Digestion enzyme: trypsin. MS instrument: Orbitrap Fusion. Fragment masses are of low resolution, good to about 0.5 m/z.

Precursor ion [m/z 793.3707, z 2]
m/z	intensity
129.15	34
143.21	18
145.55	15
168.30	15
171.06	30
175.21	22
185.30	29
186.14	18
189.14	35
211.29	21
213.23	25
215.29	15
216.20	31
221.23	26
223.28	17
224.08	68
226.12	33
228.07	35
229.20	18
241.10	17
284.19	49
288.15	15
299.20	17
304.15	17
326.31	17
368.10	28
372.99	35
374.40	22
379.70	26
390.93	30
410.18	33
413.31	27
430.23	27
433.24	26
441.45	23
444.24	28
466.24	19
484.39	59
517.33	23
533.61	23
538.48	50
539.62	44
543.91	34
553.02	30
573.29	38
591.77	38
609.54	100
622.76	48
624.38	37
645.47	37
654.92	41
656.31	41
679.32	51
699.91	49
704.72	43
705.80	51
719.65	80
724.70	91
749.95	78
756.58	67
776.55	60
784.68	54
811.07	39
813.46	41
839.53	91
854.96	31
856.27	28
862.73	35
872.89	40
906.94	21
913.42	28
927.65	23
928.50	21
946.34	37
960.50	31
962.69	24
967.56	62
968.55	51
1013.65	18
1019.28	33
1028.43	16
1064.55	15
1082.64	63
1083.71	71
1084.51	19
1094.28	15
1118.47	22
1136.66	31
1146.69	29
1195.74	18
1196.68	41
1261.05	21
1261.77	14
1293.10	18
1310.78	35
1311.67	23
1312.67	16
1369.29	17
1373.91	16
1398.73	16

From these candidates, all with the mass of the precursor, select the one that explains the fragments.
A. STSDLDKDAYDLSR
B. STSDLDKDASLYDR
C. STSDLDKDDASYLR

Result: C, STSDLDKDDASYLR.

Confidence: very high
Interpreted peaks:
m/z 175.21: y1+
m/z 288.15: y2+
m/z 538.48: y4+
m/z 609.54: y5+
m/z 724.70: y6+
m/z 839.53: y7+
m/z 967.56: y8+
m/z 484.39: y8++
m/z 1082.64: y9+
m/z 1195.74: y10+
m/z 1310.78: y11+
m/z 749.95: y13++
m/z 189.14: b2+
m/z 433.24: y3-H2O+
m/z 1064.55: y9-H2O+
m/z 1118.47: b11-NH3+
m/z 784.68: p-H2O++
m/z 1311.67: y11+ M+1